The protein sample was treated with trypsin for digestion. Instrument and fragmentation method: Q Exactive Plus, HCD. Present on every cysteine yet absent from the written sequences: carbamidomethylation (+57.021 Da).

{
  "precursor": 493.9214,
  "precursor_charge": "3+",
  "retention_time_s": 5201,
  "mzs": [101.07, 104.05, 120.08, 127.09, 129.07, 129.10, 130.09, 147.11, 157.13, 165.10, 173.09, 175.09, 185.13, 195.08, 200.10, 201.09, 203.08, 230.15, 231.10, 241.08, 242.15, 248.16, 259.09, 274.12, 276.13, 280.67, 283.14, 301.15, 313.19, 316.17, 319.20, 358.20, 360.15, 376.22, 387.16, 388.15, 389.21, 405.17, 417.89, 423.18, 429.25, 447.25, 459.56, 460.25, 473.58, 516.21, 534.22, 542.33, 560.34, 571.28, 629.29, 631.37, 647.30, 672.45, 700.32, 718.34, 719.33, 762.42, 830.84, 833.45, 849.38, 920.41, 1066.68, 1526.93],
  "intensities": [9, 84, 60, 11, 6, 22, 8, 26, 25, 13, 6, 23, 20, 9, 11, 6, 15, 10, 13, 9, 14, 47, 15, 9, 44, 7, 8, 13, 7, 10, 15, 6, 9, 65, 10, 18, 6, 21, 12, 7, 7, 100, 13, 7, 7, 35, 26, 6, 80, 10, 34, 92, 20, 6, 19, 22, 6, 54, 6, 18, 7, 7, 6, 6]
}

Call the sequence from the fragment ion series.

The precursor's neutral mass is 1478.742 Da, given m/z 493.9214 and charge 3+.

y-ion ladder, read starting at the C-terminus, from H2O plus a proton (19.018):
y1 147.11: +128.09 = K
y2 248.16: +101.05 = T
y3 319.20: +71.04 = A
y4 376.22: +57.02 = G
y5 447.25: +71.03 = A
y6 560.34: +113.09 = L/I
y7 631.37: +71.03 = A
y8 762.42: +131.05 = M
y9 833.45: +71.03 = A
Last y ion to MH+: 646.30 = a gap, left open

In the b series, reading runs from the N-terminus and begins at a proton (1.007):
b2 259.09: +258.08 = tentatively E + E
b4 534.22: +275.13 = a gap that fits F + Q, or K + M(+15.99) (order open)
b5 647.30: +113.08 = L/I
b6 718.34: +71.04 = A
b7 849.38: +131.04 = M
b8 920.41: +71.03 = A

The steps fix [258.08 Da][275.13 Da]LAMALAGATK, where a mass stands for residues that they leave open. Any L could be I.

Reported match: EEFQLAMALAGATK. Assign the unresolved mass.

EE accounts for the 258.08 gap (calc. 258.085).
FQ accounts for the 275.13 gap (calc. 275.127).
Peptide mass: 1478.744 Da (calculated).

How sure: 99%
Peak identities: Imm-Q = 101.07, Imm-M = 104.05, Imm-F = 120.08, AG internal = 129.07, y1-H2O = 129.10, y1-NH3 = 130.09, y1 = 147.11, LA-CO internal = 157.13, AT internal = 173.09, AM-CO internal = 175.09, LA internal = 185.13, AGA internal = 200.10, AM internal = 203.08, y2-H2O = 230.15, a2 = 231.10, b2-H2O = 241.08, QL internal = 242.15, y2 = 248.16, b2 = 259.09, AMA internal = 274.12, FQ internal = 276.13, y6²⁺ = 280.67, AGAT internal = 301.15, QLA internal = 313.19, LAM internal = 316.17, y3 = 319.20, y4-H2O = 358.20, y4 = 376.22, EFQ-H2O internal = 387.16, b3-H2O = 388.15, FQL internal = 389.21, EFQ internal = 405.17, y5-H2O = 429.25, y5 = 447.25, b4-H2O = 516.21, b4 = 534.22, y6-H2O = 542.33, y6 = 560.34, b5-H2O = 629.29, y7 = 631.37, b5 = 647.30, b6-H2O = 700.32, b6 = 718.34, y8 = 762.42, y9 = 833.45, b7 = 849.38, b8 = 920.41